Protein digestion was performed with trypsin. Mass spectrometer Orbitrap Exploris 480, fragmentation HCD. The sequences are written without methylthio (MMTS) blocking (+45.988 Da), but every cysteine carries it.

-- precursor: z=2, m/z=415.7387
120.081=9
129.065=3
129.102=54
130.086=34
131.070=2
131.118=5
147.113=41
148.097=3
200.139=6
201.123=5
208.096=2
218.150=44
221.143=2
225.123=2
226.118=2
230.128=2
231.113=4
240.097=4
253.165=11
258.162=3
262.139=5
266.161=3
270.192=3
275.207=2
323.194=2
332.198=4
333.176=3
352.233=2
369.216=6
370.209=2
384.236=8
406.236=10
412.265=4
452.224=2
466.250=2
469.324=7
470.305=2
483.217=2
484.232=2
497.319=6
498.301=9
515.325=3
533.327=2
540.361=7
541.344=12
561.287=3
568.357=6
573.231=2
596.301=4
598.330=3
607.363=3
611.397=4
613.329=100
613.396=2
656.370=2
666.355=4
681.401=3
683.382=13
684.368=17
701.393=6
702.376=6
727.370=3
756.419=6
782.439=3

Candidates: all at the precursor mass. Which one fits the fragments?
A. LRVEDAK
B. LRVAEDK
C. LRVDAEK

Final answer: A, LRVEDAK. Matches among the b and y ions: 8 for A, 5 for B and 4 for C.

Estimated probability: 85%
Ions assigned: 147.113 y1; 218.150 y2; 333.176 y3; 561.287 y5; 270.192 b2; 498.301 b4; 613.329 b5; 684.368 b6; 129.102 y1-H2O; 130.086 y1-NH3; 200.139 y2-H2O; 201.123 y2-NH3; 253.165 b2-NH3; 352.233 b3-NH3; 596.301 b5-NH3; 666.355 b6-H2O; 470.305 a4; 656.370 a6
Probably mixed in: LQQFEADHKK, charge 3, m/z 415.22; its peaks: 275.207 y2; 370.209 b3; 412.265 y3; 598.330 y5; 727.370 y6